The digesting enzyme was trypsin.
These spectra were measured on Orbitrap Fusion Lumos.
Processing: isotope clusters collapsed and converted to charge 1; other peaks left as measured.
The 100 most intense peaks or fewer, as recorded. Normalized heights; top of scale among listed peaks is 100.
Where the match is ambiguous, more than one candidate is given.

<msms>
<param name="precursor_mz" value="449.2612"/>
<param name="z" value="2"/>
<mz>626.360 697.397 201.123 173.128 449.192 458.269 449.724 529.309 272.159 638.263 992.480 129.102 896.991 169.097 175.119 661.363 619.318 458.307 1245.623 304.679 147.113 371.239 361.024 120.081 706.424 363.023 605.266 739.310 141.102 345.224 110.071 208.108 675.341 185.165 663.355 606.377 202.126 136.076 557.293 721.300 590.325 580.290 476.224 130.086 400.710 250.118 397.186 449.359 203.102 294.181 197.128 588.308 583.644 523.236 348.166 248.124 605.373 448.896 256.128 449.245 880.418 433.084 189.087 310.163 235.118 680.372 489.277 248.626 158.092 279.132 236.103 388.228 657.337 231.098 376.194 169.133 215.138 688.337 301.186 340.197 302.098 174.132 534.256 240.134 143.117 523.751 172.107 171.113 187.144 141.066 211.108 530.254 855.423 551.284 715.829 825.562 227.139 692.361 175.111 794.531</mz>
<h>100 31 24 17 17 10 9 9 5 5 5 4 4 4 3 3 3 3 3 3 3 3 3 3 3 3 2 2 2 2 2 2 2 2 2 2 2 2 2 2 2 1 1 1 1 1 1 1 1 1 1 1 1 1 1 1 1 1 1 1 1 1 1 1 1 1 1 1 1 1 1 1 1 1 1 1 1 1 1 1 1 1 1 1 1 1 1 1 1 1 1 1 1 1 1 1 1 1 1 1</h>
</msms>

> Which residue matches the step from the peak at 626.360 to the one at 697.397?
The interval measures 71.037 and matches alanine (A), residue mass 71.037.

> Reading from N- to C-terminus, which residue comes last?
R, that is, arginine.

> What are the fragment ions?
AP-CO internal at 141.102, y1-NH3 at 158.092, AP internal at 169.097, PV-CO internal at 169.133, a2 at 173.128, a2 isotope at 174.132, y1 at 175.119, PV internal at 197.128, b2 at 201.123, b2 isotope at 202.126, APA internal at 240.134, PAS internal at 256.128, b3 at 272.159, y6-H2O++ at 304.679, y7-H2O++ at 340.197, y3 at 371.239, y4 at 458.269, y5 at 529.309, y6 at 626.360, y7-NH3 at 680.372, y7 at 697.397

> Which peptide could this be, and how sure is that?
- SLAPASPVR: 99%

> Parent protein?
Taperin (Tprn, A2AI08), residues 179 to 187.

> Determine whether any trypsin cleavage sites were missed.
No missed sites.

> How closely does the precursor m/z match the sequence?
From the calculated m/z, 449.2613, an error of -0.1 ppm follows.

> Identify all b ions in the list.
b2 and b3.